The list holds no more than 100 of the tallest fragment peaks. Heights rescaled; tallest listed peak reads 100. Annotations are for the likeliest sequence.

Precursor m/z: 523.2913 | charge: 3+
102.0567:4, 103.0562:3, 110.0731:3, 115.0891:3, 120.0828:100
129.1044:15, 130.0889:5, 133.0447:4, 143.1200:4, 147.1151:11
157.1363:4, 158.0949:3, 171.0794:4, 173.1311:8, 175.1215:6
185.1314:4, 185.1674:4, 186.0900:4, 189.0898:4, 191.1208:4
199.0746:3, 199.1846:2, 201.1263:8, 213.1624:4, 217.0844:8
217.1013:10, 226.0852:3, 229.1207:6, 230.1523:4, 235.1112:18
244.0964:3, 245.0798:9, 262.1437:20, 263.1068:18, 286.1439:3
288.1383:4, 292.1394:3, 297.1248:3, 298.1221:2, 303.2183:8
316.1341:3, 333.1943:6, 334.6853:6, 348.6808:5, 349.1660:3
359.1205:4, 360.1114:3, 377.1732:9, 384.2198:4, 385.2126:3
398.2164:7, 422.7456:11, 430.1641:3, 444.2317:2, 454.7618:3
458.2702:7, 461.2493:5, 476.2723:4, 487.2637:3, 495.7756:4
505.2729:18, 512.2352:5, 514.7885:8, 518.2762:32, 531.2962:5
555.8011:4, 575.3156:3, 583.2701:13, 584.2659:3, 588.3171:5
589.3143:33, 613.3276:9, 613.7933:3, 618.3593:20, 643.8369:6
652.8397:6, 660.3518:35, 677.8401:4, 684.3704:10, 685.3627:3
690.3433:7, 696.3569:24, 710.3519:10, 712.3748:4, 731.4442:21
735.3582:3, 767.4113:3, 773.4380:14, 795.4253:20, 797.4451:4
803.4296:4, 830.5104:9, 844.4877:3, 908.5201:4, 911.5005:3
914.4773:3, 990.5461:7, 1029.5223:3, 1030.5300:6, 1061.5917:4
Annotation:
660.3518  y7
589.3143  y6
518.2762  y5
696.3569  b6
795.4253  b7
773.4380  y8
583.2701  b5
398.2164  b7++
175.1215  y1
333.1943  y3
461.2493  y4
348.6808  b6++
512.2352  b4
908.5201  b8
110.0731  imm(H)
349.1660  b3
454.7618  b8++
292.1394  b5++
158.0949  y1-NH3
444.2317  y4-NH3
Candidates, best first:
#1 PNHYAIVLAAGQGTR: 99%
Theoretical neutral mass: 1566.8267 Da
Precursor mass error: +16.2 ppm
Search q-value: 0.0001
Precursor neutral mass: 1566.852 Da
Residues whose order the peaks leave open: P1-H3, G13-T14
Probably mixed in: FDENAC[+57.0215]VIIKDDK [z=3] - y1 147.1151, y2 262.1437, b2 263.1068, y3 377.1732, y4 505.2729, y5 618.3593, y6 731.4442, y7 830.5104, y8 990.5461

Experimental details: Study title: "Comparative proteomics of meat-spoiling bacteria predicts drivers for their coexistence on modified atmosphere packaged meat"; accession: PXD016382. Recorded for this sample: material: bacterial cells; medium: meat simulation medium; time: exponential growth phase. Digestion of the proteins employed trypsin. MS/MS on Q Exactive HF-X, fragmentation by HCD.